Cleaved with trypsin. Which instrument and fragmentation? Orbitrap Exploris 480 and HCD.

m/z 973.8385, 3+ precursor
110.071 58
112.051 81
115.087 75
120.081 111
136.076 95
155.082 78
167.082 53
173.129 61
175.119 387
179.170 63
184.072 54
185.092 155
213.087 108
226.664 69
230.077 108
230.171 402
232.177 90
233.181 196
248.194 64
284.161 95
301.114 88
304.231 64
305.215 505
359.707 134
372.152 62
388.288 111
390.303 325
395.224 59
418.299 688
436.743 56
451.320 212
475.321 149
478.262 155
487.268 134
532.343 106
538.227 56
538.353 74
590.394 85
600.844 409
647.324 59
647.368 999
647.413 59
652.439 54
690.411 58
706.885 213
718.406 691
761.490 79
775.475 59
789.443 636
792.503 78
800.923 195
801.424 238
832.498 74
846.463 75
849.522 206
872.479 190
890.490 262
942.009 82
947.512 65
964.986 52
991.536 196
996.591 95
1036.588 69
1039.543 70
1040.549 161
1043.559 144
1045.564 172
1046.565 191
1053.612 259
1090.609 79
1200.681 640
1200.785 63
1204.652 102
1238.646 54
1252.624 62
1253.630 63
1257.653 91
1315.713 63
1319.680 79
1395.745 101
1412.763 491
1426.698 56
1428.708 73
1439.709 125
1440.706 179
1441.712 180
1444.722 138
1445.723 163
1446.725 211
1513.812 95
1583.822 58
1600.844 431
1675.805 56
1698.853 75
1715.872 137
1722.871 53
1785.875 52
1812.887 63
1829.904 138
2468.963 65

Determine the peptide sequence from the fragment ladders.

Precursor (3+) at m/z 973.8385: neutral mass 2918.494 Da.

y series, C-terminal residue first, counted from water plus a proton (19.018):
y1 175.119: +156.101 = R
y 792.503: +617.384 = unidentified residues
y 849.522: +57.019 = G
y 996.591: +147.069 = F
y 1053.612: +57.021 = G
y 1200.681: +147.069 = F
y 1315.713: +115.032 = D
y 1412.763: +97.050 = P
y 1513.812: +101.049 = T
y 1600.844: +87.032 = S
y 1715.872: +115.028 = tentatively D
y 1829.904: +114.032 = N
The whole peptide (MH+) lies 1089.60 above the last y ion, matching unidentified residues

b-ion ladder, read starting at the N-terminus, from a single proton (1.007):
b1 418.299: +417.292 = L/I with the terminal +304.21
b2 475.321: +57.022 = G
b3 532.343: +57.022 = G
b4 647.368: +115.025 = D
b5 718.406: +71.038 = A
b6 789.443: +71.037 = A
b7 890.490: +101.047 = T
b8 991.536: +101.046 = T
b9 1090.609: +99.073 = V
b10 1204.652: +114.043 = N
b11 1319.680: +115.028 = tentatively D

Reading, N- to C-terminus: (tmtpro)-LGGDAATTVN(115.028 Da)STPDFGFG(617.384 Da)R (unresolved stretches are given as masses). I and L are not distinguished.

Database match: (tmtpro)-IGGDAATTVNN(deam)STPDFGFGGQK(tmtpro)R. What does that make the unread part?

115.028 Da is N(deam), whose residues add up to 115.027.
617.384 Da is GQK(tmtpro), whose residues add up to 617.382.
The whole peptide comes to 2918.502 Da, against 2918.494 measured.

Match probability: 99%
Fragment assignments:
y(1): 175.12
y(4): 792.50
y(5): 849.52
y(6): 996.59
y(7): 1053.61
y(8): 1200.68
y(8)²⁺: 600.84
y(9): 1315.71
y(10): 1412.76
y(10)²⁺: 706.89
y(11): 1513.81
y(12): 1600.84
y(12)²⁺: 800.92
y(13): 1715.87
y(14): 1829.90
y(15)²⁺: 964.99
b(1): 418.30
b(2): 475.32
b(3): 532.34
b(4): 647.37
b(5): 718.41
b(6): 789.44
b(7): 890.49
b(8): 991.54
b(9): 1090.61
b(10): 1204.65
b(11): 1319.68
y(2)-NH3: 590.39
y(4)-NH3: 775.48
y(5)-NH3: 832.50
y(7)-NH3: 1036.59
y(10)-NH3: 1395.75
y(12)-NH3: 1583.82
y(13)-NH3: 1698.85
y(14)-NH3: 1812.89
b(7)-H2O: 872.48
a(1): 390.30
a(5): 690.41
int PD-CO: 185.09
int PD: 213.09
int NN(deam): 230.08
int GGDA: 301.11
imm. F: 120.08
whole tag: 305.22
y(12)²⁺ iso1: 801.42